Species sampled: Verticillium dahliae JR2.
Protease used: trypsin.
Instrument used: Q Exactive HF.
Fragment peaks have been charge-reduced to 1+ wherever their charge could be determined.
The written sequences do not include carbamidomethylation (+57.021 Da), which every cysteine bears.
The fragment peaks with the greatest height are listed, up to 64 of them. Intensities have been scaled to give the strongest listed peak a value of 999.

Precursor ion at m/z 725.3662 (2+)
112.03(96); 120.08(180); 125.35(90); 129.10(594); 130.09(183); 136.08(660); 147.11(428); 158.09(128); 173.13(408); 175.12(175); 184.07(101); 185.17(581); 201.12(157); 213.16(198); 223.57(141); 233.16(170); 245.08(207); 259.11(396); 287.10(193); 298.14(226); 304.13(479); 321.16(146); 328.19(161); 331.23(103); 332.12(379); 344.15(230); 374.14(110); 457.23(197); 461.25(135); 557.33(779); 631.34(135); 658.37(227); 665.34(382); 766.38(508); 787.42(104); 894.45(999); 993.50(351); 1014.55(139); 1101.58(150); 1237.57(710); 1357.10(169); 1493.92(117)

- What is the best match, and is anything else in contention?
  IVDEVQTGFGATGR (99%)

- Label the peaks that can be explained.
  Imm-F 120.08
y1-NH3 158.09
y1 175.12
a2 185.17
b2 213.16
b3 328.19
int. VDE 344.15
b4 457.23
y5 461.25
y7 665.34
y8 766.38
y9 894.45
y10 993.50
y12 1237.57